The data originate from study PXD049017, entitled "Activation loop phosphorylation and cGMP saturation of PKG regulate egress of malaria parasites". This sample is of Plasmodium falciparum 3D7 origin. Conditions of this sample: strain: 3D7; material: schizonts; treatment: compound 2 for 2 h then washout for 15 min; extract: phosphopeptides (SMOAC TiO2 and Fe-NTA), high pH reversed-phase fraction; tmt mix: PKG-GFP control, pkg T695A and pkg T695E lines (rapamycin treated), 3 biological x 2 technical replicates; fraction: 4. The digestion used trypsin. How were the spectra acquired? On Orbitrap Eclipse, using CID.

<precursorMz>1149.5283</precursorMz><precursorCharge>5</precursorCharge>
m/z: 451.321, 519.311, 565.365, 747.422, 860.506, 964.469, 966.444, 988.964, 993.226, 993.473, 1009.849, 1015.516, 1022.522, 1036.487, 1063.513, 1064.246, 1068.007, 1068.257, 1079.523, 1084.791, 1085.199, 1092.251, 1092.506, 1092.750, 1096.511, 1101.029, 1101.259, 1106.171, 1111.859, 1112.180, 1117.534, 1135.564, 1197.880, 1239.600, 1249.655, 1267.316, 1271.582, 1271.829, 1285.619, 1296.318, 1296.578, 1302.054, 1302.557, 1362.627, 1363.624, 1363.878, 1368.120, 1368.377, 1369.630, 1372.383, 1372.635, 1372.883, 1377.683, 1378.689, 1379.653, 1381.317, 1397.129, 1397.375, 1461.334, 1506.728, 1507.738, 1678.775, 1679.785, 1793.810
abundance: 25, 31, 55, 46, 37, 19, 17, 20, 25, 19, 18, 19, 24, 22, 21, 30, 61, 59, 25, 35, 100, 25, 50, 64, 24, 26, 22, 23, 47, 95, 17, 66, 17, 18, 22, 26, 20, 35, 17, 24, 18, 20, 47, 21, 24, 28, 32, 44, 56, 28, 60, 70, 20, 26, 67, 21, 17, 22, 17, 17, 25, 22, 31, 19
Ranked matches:
#1 (+304.21)-VDVELC(+57.02)DIEEGDDHNEEANDEVEEK(+304.21)S(+79.97)K(+304.21)EDNNENNNDNK(+304.21) (90%)
PTMs: a TMTpro tag on the N-terminus, carbamidomethylation on C6, a TMTpro tag on K25, phosphorylation on S26, a TMTpro tag on K27 and a TMTpro tag on K38 | Chemical formula: C206[13C]28H369N56[15N]8O98PS | Calculated mass: 5742.6019 Da | Mass error: +0.6 ppm | Explained intensity: 30% | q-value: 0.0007 | Protein: threonine--tRNA ligase (PF3D7_1126000, Q8IIA4) | Location: 254-291 | Order not shown by the fragments: V1-D2, V3-E4, C6-D7, I8-E9, G11-D12, H14-D20, E21-D29, N30-E32, N33-D36
Peak labels:
451.321 y1
519.311 b2
565.365 y2
747.422 b4
860.506 b5
1022.522 y6
1135.564 b7
1302.054 b20(2+)
1302.557 b20(2+) iso1
1362.627 y9-17
1363.624 y9-17 iso1
1377.683 b9
1378.689 b9 iso1
1379.653 y9
1506.728 b10
1507.738 b10 iso1
1678.775 b12
1679.785 b12 iso1
1793.810 b13